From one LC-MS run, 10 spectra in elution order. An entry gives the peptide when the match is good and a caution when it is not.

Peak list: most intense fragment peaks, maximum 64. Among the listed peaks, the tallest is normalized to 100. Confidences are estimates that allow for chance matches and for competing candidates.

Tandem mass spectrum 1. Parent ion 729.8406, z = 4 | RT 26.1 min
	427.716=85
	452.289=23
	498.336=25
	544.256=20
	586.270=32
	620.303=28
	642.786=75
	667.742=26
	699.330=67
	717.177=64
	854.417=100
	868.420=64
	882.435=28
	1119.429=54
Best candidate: INSETASGEYEPQIINGSGDPHHHGGGR
ID confidence: tentative
Labelled peaks: {"y8++": 427.716, "int PQII": 452.289, "y6+": 620.303, "y13++": 642.786, "y14++": 699.330, "y8+": 854.417, "y17++": 868.420}

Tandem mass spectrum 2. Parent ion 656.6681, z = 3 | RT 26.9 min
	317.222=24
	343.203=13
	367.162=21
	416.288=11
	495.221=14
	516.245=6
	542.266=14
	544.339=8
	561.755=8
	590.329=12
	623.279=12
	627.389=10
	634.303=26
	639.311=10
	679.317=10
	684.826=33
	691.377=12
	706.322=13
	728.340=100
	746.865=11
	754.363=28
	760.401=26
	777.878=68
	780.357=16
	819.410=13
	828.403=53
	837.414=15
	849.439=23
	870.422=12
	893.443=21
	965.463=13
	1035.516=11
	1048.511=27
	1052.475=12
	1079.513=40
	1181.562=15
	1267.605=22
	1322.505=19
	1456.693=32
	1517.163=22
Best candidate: KSQVFSTAADNQM(+15.99)QVGIK
ID confidence: fairly confident
Labelled peaks: {"y3+": 317.222, "y4+": 416.288, "y9-NH3++": 516.245, "y5+": 544.339, "b5+": 590.329, "b12++": 639.311, "y6+": 691.377, "y14-H2O++": 754.363, "b7-H2O+": 760.401, "b8+": 849.439, "b10+": 1035.516, "y9+": 1048.511}

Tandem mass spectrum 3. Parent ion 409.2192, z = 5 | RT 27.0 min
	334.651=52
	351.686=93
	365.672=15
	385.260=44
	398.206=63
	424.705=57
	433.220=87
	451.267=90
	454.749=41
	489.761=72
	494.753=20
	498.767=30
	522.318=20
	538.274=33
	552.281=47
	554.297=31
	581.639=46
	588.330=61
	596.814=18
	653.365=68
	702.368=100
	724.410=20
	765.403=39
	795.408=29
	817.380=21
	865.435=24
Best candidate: NGKPNKPDVNLYNHYLR
ID confidence: fairly confident
Labelled peaks: {"y5++": 351.686, "y6-NH3++": 424.705, "y6++": 433.220, "y3+": 451.267, "y7++": 489.761, "y8-NH3++": 538.274, "int PNKPD": 552.281, "y14+++": 581.639, "y4+": 588.330, "y5+": 702.368, "y6+": 865.435}

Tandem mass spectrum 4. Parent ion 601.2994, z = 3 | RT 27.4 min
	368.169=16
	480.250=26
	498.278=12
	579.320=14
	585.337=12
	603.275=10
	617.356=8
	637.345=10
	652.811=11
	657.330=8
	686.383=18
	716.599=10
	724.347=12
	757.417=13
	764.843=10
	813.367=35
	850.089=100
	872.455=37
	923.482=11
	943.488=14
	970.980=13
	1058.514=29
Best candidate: QAGGAIVM(+15.99)DADATSTLHK
ID confidence: fairly confident
Labelled peaks: {"b6-H2O+": 480.250, "b7-H2O+": 579.320, "y5+": 585.337, "y11++": 603.275, "y12++": 652.811, "y6+": 686.383, "y7+": 757.417, "y8+": 872.455, "y9+": 943.488, "y10+": 1058.514}

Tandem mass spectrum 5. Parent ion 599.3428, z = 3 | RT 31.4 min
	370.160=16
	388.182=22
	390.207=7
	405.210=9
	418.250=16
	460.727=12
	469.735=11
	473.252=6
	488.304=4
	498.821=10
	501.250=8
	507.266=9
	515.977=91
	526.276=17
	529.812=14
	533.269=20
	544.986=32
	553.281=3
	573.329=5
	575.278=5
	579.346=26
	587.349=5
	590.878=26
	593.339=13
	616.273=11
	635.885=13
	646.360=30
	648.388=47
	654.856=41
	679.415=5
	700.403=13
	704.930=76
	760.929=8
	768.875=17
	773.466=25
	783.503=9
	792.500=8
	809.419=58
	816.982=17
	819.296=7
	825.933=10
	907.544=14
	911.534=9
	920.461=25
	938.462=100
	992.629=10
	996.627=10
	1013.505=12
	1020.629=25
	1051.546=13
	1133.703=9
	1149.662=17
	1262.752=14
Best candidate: YSHLDIAGRPVVVLEK
ID confidence: confident
Labelled peaks: {"b3-H2O+": 370.160, "a4+": 473.252, "y4+": 488.304, "y9++": 498.821, "b4+": 501.250, "b9++": 507.266, "y14+++": 515.977, "y15+++": 544.986, "y11++": 590.878, "prec-H2O+++": 593.339, "b5+": 616.273, "y12++": 648.388, "b12++": 654.856, "y13++": 704.930, "b14++": 760.929, "y14++": 773.466, "y7+": 783.503, "y15++": 816.982, "y9+": 996.627, "b9+": 1013.505}
Probably mixed in: FLEYLDKDR/2 at m/z 599.81, with b3+ 390.207, y4+ 533.269, y5+ 646.360, y6+ 809.419, y7+ 938.462, y8+ 1051.546

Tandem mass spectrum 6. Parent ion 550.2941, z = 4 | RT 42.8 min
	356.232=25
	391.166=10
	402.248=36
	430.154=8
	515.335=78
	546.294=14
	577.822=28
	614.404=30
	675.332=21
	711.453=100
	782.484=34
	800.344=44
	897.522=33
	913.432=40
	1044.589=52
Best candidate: ALGEAQDDILQFDAPVLINR
ID confidence: fairly confident
Labelled peaks: {"y6++": 356.232, "int QFD": 391.166, "y3+": 402.248, "y4+": 515.335, "y10-H2O++": 577.822, "y5+": 614.404, "y6+": 711.453, "y7+": 782.484, "b8+": 800.344, "y8+": 897.522, "b9+": 913.432, "y9+": 1044.589}

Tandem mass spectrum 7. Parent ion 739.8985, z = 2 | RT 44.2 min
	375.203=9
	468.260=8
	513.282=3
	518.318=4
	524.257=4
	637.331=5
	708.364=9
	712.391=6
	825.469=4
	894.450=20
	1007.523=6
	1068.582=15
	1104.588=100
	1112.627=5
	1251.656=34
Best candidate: NIFPIWALGEYR
ID confidence: confident
Labelled peaks: {"b3+": 375.203, "int PIWA": 468.260, "y5+": 637.331, "y6+": 708.364, "y7+": 894.450, "y8+": 1007.523, "y9+": 1104.588, "y10+": 1251.656}

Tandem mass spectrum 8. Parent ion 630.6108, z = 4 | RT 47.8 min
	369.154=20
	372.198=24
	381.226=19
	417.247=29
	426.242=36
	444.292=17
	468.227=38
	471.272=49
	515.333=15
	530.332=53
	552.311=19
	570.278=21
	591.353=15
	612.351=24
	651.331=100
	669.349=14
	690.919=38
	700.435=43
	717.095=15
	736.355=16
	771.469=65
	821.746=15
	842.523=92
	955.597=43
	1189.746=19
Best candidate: AGATAVVPETLEPSLQLAAAVLAQAK
ID confidence: fairly confident
Labelled peaks: {"y4+": 417.247, "y5+": 530.332, "b7-H2O+": 552.311, "int PETLE": 570.278, "y14++": 690.919, "y7+": 700.435, "y8+": 771.469, "y9+": 842.523, "y10+": 955.597}

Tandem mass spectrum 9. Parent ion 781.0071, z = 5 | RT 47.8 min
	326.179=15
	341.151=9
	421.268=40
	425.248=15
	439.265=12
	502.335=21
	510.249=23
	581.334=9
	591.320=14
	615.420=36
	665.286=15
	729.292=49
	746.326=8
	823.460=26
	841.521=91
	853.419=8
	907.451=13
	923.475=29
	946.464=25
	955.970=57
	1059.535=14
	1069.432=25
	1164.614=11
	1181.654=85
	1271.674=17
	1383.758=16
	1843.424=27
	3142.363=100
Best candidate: GVQPLLDAVVDYLPSPVEVPPM(+15.99)NGTDPENPEITIIR
ID confidence: tentative
Labelled peaks: {"y7++": 421.268, "y4+": 502.335, "y5+": 615.420, "y7+": 841.521, "y17-H2O++": 946.464, "y10-NH3+": 1164.614, "y10+": 1181.654, "b13+": 1383.758}

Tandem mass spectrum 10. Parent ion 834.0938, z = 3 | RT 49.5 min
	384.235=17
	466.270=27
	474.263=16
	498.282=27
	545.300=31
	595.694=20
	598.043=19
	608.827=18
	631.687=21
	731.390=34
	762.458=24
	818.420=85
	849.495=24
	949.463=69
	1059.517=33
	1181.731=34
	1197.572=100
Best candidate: QALAPPALSPDLETFMSWADAIR
ID confidence: fairly confident
Labelled peaks: {"int PPALS": 466.270, "y4+": 474.263, "y5+": 545.300, "y6+": 731.390, "b8+": 762.458, "y7+": 818.420, "b9+": 849.495, "y8+": 949.463, "y10+": 1197.572}

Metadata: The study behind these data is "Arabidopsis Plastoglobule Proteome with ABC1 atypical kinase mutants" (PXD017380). Sample from Arabidopsis thaliana. The sample: strain: Col-0; time: 2.5 weeks growth; medium: soil, 16 hour photoperiod. Digestion of the proteins employed trypsin. Spectra were acquired on Q Exactive.